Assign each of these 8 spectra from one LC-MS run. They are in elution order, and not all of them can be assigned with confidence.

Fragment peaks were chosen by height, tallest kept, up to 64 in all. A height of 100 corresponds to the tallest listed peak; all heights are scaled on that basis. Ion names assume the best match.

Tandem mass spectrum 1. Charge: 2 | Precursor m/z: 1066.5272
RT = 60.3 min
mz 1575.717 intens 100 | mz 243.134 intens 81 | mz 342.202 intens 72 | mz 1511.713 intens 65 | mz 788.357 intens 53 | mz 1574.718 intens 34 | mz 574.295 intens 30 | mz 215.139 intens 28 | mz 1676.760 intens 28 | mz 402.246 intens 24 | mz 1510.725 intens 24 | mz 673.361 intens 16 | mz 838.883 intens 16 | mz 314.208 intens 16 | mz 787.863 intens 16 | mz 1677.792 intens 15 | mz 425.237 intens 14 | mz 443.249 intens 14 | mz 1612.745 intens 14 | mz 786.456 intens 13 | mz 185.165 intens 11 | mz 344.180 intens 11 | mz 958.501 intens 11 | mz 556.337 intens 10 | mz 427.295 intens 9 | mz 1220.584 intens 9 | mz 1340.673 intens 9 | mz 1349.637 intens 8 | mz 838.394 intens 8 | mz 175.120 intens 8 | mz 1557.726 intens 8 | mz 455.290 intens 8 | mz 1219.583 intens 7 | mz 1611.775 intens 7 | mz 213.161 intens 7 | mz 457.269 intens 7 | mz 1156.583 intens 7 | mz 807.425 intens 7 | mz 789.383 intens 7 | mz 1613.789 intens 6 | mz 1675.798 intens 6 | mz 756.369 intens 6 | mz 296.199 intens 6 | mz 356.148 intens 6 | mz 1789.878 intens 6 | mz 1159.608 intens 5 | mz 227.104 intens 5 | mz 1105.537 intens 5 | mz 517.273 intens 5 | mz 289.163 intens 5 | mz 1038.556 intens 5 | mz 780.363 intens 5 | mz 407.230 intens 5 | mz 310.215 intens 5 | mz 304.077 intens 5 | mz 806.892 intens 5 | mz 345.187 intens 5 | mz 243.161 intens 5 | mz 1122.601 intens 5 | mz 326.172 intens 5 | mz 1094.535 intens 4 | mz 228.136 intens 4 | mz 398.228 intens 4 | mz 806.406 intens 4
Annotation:
y1 175.120
y2 289.163
y3 402.246
y4 517.273
y5 574.295
y6 673.361
y7 786.456
y9 958.501
y10 1105.537
y11 1219.583
y14 1574.718
y14^2 787.863
y15 1675.798
y15^2 838.394
b2 243.134
b3 342.202
b4 455.290
b5 556.337
b15 1613.789
y14-CH4SO 1510.725
y15-CH4SO 1611.775
a2 215.139
a3 314.208
a4 427.295
int VI-CO 185.165
int VI 213.161
int PE 227.104
int LN 228.136
int PEE 356.148
int EVIT 443.249
y11 iso1 1220.584
y14 iso1 1575.717
Leading candidate: LEVITPEENM(ox)GDIVGDLNR as its M+2 isotope (0.45) / IEVITPEENM(ox)GDIVGDLNR as its M+2 isotope (0.45) / LEVITPEEN(deam)M(ox)GDIVGDLNR as its M+1 isotope (0.10)

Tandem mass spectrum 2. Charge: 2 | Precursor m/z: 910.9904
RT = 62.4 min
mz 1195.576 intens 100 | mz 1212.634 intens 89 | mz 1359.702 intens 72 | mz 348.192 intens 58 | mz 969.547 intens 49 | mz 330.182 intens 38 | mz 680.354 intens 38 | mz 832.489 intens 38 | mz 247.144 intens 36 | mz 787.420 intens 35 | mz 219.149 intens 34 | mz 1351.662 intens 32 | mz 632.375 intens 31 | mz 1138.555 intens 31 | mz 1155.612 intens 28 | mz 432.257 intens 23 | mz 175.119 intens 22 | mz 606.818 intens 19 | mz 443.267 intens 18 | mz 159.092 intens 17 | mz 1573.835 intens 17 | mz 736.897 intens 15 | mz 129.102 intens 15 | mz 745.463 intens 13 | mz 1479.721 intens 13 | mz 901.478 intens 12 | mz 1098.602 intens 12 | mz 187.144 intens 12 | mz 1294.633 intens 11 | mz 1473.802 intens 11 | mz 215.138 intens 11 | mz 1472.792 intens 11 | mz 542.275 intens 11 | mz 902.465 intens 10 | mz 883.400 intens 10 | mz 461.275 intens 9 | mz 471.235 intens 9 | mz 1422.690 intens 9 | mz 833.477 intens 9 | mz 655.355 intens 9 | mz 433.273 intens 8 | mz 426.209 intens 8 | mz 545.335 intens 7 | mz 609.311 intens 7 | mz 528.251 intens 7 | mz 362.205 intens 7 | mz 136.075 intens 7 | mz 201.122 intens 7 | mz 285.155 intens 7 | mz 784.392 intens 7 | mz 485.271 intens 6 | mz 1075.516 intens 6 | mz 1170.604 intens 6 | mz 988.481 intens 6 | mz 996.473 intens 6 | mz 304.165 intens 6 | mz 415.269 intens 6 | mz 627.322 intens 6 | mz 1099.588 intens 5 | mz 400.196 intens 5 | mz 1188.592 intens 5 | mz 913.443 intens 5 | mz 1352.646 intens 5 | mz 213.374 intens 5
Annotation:
y1 175.119
y4 432.257
y6 632.375
y7 745.463
y8 832.489
y9 969.547
y11 1155.612
y12 1212.634
y12^2 606.818
y13 1359.702
y13^2 680.354
y14 1472.792
y14^2 736.897
y15 1573.835
y15^2 787.420
b2 247.144
b3 348.192
b4 461.275
b9 988.481
b10 1075.516
b3-H2O 330.182
b4-H2O 443.267
b11-H2O 1170.604
a2 219.149
parent-H2O^2 901.478
int TL-CO 187.144
int VT 201.122
int TL 215.138
int TLF 362.205
y14 iso1 1473.802
Leading candidate: FVTLFGGEHSISIGSIR as its M+1 isotope (0.99)

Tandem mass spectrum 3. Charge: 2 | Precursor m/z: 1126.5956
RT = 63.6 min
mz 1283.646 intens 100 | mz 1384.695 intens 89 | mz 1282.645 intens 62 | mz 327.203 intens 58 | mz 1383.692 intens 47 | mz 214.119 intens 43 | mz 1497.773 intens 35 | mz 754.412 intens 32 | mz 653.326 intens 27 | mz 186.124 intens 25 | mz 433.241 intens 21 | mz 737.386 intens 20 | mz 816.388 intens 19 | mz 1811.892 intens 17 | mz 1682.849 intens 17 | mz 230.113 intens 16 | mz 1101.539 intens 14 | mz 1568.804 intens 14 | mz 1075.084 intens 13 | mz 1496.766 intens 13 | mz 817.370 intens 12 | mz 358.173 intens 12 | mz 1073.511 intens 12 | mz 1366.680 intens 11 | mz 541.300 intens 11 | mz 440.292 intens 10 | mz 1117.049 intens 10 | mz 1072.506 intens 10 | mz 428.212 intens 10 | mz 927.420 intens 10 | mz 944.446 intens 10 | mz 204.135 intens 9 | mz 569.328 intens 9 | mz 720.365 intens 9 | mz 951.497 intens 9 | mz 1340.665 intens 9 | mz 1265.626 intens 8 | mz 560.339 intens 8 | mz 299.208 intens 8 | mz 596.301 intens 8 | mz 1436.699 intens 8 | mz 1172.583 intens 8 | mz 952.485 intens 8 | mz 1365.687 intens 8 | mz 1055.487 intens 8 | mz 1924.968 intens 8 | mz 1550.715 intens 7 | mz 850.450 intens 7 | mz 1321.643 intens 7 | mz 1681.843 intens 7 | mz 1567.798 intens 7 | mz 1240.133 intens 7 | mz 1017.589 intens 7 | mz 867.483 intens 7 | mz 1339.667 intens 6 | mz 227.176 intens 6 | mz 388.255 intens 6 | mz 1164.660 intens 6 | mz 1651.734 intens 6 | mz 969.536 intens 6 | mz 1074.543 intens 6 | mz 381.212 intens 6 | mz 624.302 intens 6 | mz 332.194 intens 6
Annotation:
y2 204.135
y3 332.194
y4 433.241
y5 596.301
y6 653.326
y7 816.388
y8 944.446
y9 1072.506
y11 1282.645
y12 1383.692
y13 1496.766
y14 1567.798
y15 1681.843
b2 214.119
b3 327.203
b4 440.292
b5 569.328
b7 754.412
b8 867.483
y8-NH3 927.420
y9-NH3 1055.487
y11-NH3 1265.626
y12-H2O 1365.687
y12-NH3 1366.680
b7-NH3 737.386
a2 186.124
a3 299.208
int LL 227.176
int TQ 230.113
int LENA 428.212
y9 iso1 1073.511
y11 iso1 1283.646
y12 iso1 1384.695
y13 iso1 1497.773
y14 iso1 1568.804
y15 iso1 1682.849
Leading candidate: NVLLENAITPIQQYGYTQGK as its M+2 isotope (0.90) / NVLLEN(deam)AITPIQQYGYTQGK as its M+1 isotope (0.10)
Either deamidation, or the instrument picked a heavier isotope.

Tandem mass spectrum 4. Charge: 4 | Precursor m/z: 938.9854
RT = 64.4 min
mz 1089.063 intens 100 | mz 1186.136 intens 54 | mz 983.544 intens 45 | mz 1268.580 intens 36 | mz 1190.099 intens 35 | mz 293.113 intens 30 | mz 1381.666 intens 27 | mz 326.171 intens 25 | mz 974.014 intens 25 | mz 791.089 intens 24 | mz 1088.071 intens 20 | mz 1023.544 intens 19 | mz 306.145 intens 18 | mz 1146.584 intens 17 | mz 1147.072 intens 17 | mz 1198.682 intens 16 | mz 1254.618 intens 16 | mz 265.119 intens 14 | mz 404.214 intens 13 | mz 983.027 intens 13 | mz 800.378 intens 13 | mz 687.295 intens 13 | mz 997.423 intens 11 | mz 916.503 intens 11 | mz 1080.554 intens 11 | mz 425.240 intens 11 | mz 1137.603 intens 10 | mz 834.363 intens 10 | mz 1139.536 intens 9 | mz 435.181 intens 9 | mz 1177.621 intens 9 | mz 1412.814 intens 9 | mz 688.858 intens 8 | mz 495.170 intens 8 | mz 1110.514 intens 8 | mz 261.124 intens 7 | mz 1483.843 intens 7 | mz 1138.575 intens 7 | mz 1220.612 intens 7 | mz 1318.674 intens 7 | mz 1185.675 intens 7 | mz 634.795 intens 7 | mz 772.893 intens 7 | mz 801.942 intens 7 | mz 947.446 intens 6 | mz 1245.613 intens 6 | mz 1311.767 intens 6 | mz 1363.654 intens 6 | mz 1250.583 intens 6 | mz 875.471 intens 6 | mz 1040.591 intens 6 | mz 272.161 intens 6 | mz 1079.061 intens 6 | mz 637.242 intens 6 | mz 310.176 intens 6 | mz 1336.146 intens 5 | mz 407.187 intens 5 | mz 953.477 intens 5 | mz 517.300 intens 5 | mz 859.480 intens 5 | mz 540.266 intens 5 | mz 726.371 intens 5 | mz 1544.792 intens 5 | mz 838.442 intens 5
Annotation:
y4 404.214
y5 517.300
y10 983.544
y12 1198.682
y13 1311.767
y14 1412.814
y15 1483.843
y17^2 859.480
y18^2 916.503
y19^2 974.014
y20^2 1023.544
y21^2 1088.071
y22^2 1137.603
y23^2 1186.136
y23^3 791.089
b3 272.161
b7 838.442
b8 953.477
b10 1139.536
b11 1268.580
b11^2 634.795
b12 1381.666
y21-H2O^2 1079.061
y23-NH3^2 1177.621
b12-H2O 1363.654
int SFA 306.145
int PVE 326.171
int PVEV 425.240
int PVEVN(deam) 540.266
Leading candidate: GTIYFKQDGEEIPVEVN(deam)NSFATISKPNAALIAADK as its M+1 isotope (0.80) / GTIYFKQDGEEIPVEVNN(deam)SFATISKPNAALIAADK as its M+1 isotope (0.10)

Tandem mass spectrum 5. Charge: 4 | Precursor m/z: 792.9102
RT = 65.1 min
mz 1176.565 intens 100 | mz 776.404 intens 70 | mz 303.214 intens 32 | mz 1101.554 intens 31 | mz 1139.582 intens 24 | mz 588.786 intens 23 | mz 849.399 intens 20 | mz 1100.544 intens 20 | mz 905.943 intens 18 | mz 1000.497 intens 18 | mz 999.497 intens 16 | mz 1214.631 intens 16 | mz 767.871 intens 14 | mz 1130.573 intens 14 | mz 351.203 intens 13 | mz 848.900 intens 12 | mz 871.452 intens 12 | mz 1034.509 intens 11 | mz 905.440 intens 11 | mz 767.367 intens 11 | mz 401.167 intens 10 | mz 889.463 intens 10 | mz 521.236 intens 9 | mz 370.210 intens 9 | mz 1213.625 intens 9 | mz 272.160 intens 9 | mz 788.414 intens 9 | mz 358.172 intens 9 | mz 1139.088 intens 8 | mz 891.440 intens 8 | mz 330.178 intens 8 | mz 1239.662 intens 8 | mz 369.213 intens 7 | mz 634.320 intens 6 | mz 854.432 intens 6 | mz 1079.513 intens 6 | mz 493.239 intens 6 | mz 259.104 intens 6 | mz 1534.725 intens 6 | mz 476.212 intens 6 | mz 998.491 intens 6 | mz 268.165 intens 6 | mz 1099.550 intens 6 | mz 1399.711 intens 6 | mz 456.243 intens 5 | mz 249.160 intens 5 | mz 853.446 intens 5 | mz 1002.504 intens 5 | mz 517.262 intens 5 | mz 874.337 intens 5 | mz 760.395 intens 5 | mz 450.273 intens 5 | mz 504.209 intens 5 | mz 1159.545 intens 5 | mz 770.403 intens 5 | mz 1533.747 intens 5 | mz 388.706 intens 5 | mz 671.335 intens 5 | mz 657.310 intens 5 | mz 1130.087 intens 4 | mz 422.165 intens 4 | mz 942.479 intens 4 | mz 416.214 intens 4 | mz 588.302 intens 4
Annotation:
y2 303.214
y6 776.404
y6^2 388.706
y7 891.440
y9 1079.513
y10 1176.565
y10^2 588.786
y14^2 767.367
y15^2 848.900
y16^2 905.440
y21^2 1139.088
b3 272.160
b8 788.414
b9 889.463
y10-NH3 1159.545
y21-NH3^2 1130.573
b5-H2O 456.243
b8-H2O 770.403
b9-H2O 871.452
b13-H2O 1239.662
int GSN 259.104
int PLG 268.165
int GSNV 358.172
int TPLG 369.213
int PSTD 401.167
int TSNL 416.214
int YGSN 422.165
y14^2 iso1 767.871
y15^2 iso1 849.399
y16^2 iso1 905.943
y21^2 iso1 1139.582
Leading candidate: SIATTSNLTPLGTVLYGSNVPSTDPNFDKR as its M+3 isotope (0.75) / SIATTSNLTPLGTVLYGSN(deam)VPSTDPNFDKR as its M+2 isotope (0.10)
Either deamidation, or the instrument picked a heavier isotope.

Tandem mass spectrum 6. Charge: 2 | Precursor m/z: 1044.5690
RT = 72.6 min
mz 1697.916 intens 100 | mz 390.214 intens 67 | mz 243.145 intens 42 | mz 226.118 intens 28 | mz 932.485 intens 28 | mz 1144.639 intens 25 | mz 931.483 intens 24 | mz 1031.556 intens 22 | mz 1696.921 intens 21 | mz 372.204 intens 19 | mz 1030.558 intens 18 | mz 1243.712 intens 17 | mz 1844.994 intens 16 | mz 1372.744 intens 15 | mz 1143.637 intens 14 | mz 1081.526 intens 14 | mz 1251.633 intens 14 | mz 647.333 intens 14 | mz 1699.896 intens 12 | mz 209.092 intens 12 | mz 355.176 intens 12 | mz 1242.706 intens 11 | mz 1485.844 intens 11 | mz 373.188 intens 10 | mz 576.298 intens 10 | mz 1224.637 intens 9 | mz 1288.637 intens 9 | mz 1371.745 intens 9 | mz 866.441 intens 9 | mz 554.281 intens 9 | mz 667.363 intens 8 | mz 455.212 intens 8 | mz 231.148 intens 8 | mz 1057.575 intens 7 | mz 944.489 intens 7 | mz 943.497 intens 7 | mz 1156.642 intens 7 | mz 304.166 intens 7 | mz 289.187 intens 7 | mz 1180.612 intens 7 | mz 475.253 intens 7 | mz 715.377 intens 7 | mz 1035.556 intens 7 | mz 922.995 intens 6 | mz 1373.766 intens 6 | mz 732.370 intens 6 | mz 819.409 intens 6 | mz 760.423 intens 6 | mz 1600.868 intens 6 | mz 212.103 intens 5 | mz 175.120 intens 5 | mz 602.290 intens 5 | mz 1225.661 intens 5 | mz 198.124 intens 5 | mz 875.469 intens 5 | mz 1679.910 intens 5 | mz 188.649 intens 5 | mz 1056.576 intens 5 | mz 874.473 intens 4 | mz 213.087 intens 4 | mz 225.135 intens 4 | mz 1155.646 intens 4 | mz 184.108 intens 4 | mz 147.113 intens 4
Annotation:
y1 147.113
y3 289.187
y5 475.253
y6 576.298
y7 647.333
y8 760.423
y9 874.473
y10 931.483
y11 1030.558
y12 1143.637
y13 1242.706
y14 1371.745
y17 1696.921
b2 243.145
b3 390.214
b5 602.290
b6 715.377
b8 943.497
b9 1056.576
b10 1155.646
y13-NH3 1225.661
y17-NH3 1679.910
b2-H2O 225.135
b2-NH3 226.118
b3-H2O 372.204
b3-NH3 373.188
int PD 213.087
int PDLE 455.212
int PDLEV 554.281
int PDLEVI 667.363
y9 iso1 875.469
y10 iso1 932.485
y11 iso1 1031.556
b9 iso1 1057.575
y12 iso1 1144.639
b10 iso1 1156.642
y13 iso1 1243.712
y14 iso1 1372.744
y17 iso1 1697.916
Leading candidate: NKFPDLEVIVGNIATGEAAK as its M+2 isotope (0.99)

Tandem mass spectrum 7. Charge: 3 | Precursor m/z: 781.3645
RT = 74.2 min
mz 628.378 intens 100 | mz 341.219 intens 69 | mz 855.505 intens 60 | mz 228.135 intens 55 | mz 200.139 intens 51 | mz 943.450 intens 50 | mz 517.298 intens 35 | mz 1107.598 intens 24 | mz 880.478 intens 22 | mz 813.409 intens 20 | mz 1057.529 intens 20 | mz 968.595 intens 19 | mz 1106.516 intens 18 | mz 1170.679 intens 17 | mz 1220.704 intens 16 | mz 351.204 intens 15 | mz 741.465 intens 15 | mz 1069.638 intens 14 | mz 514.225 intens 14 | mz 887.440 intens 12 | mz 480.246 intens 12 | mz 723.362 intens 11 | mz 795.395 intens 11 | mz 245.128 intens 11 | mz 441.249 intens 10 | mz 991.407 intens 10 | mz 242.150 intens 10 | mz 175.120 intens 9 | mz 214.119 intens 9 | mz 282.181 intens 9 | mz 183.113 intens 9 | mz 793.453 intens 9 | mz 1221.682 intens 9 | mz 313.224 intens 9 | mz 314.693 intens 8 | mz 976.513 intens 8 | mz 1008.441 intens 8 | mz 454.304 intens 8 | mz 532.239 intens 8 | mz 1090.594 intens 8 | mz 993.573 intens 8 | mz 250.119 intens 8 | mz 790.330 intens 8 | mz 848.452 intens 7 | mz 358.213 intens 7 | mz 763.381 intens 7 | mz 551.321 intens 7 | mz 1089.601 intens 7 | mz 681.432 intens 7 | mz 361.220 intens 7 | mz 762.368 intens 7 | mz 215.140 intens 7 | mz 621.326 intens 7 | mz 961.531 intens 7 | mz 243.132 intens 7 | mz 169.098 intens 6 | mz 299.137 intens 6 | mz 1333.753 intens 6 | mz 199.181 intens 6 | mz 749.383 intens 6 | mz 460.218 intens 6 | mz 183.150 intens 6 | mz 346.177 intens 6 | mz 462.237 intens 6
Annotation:
y3 351.204
y4 480.246
y7 723.362
y9 943.450
y10 1106.516
b2 214.119
b5 514.225
b7 790.330
b9 1008.441
y4-H2O 462.237
y8-H2O 762.368
b9-NH3 991.407
Leading candidate: VNNEGFEFALNYYGGSVEGFK as its M+1 isotope (0.85)

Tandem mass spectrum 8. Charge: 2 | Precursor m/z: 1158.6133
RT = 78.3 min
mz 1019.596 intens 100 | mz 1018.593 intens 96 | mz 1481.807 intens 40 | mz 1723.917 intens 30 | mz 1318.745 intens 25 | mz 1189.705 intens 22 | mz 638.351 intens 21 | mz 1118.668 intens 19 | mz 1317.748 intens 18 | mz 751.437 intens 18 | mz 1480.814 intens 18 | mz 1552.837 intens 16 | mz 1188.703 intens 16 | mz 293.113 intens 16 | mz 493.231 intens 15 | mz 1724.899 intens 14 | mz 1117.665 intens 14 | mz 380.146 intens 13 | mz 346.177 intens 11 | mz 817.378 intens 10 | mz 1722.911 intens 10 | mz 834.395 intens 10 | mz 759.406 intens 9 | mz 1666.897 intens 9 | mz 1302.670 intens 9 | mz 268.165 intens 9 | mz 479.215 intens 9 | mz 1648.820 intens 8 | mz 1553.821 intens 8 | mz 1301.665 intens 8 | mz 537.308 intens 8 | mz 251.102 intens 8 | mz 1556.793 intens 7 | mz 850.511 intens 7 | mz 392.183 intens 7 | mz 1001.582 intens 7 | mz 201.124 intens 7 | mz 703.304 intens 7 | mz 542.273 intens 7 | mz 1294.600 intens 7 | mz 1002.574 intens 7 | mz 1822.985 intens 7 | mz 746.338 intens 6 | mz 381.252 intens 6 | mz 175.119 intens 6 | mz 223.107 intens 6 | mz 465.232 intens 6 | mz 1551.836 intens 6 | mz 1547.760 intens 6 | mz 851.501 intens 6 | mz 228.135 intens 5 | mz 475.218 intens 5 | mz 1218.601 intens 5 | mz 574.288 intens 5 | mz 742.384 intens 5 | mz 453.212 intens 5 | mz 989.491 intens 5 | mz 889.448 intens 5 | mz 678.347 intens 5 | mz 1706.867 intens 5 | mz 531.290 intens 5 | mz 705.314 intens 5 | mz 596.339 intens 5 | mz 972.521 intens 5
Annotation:
y4 537.308
y5 638.351
y6 751.437
y7 850.511
y9 1018.593
y10 1117.665
y11 1188.703
y12 1317.748
y13 1480.814
y14 1551.836
y16 1722.911
b2 201.124
b4 493.231
b8 834.395
y9-NH3 1001.582
b3-H2O 346.177
b4-H2O 475.218
b5-H2O 574.288
b7-NH3 746.338
b8-NH3 817.378
a4 465.232
int AVP 268.165
int SYE 380.146
int PAVI 381.252
int YEV 392.183
int SYEV 479.215
int PAVITN 596.339
y9 iso1 1019.596
y10 iso1 1118.668
y11 iso1 1189.705
y12 iso1 1318.745
y13 iso1 1481.807
y14 iso1 1552.837
y16 iso1 1723.917
Leading candidate: LSYEVGNAYEAVPAVITNYLK as its M+2 isotope (0.98)

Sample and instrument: Source organism: Maribacter sp. MAR_2009_72. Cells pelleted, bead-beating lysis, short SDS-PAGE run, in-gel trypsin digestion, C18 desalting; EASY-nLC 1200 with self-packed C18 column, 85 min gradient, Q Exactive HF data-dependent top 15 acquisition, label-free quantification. Experimental condition: strain: MAR_2009_72 (DSM 29384); material: cells; medium: HaHa_100V with 0.3 g/L casamino acids; treatment: galactose; dose: 2 g/L; time: harvest at OD600 0.25. Protease used: trypsin. Measured on Q Exactive HF (HCD).